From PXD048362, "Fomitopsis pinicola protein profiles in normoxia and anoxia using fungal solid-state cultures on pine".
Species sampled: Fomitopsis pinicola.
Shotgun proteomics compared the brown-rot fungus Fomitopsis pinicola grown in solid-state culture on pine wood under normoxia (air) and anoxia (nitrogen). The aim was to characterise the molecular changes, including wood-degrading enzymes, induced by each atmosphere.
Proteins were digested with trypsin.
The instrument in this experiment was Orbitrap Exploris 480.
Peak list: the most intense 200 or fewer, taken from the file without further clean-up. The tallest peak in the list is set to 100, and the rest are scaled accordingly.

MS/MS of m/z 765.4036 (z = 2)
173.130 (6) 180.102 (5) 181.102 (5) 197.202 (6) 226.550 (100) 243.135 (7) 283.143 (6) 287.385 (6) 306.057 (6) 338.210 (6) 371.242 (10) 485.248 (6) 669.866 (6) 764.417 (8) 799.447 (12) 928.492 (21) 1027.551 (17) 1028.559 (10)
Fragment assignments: 371.242 is y3, 799.447 is y7, 928.492 is y8, 1027.551 is y9, 243.135 is b2, 338.210 is b3-H2O, 485.248 is b4-H2O, 1028.559 is y9 isotope
Putative peptide: EILM(ox)VESNVQPVR - 0.90
Molecular formula: C65H112N18O22S; Calculated mass: 1528.7919 Da; Mass error: +0.5 ppm; Explained intensity: 37%; Bond coverage: 5 of 12; Stretches of unproven order: E1-I2, L3-M4, S7-Q10, P11-R13